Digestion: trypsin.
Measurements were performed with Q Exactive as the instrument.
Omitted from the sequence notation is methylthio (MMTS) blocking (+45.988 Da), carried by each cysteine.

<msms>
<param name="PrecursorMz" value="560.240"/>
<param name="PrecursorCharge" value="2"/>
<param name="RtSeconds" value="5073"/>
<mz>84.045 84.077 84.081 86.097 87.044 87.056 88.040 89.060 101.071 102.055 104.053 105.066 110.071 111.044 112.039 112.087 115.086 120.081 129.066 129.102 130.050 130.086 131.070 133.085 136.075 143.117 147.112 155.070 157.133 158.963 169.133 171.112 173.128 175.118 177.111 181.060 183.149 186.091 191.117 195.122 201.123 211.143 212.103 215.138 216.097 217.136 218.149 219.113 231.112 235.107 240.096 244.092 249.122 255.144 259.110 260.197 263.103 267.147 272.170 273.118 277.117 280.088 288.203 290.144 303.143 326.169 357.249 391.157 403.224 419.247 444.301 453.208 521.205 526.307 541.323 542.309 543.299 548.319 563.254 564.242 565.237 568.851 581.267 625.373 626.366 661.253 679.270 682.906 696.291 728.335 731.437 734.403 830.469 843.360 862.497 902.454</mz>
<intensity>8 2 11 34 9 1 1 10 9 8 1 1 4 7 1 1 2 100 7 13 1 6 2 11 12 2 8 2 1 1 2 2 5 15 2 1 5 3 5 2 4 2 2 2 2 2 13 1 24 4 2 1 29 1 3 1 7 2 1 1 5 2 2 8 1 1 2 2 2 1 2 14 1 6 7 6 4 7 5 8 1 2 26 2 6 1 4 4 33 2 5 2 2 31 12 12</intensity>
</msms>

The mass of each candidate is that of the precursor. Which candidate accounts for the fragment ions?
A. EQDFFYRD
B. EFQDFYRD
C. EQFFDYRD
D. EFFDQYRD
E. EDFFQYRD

Answer: D

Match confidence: 99%
Peak identities:
* 290.14 = y2
* 453.21 = y3
* 581.27 = y4
* 696.29 = y5
* 843.36 = y6
* 277.12 = b2
* 273.12 = y2-NH3
* 563.25 = y4-H2O
* 564.24 = y4-NH3
* 679.27 = y5-NH3
* 259.11 = b2-H2O
* 521.21 = b4-H2O
* 102.06 = a1
* 249.12 = a2
* 216.10 = int DQ-CO
* 235.11 = int FD-CO
* 244.09 = int DQ
* 263.10 = int FD
* 391.16 = int FDQ
* 84.05 = immonium E-H2O
* 88.04 = immonium D
* 101.07 = immonium Q
* 112.09 = immonium R-NH3
* 120.08 = immonium F
* 136.08 = immonium Y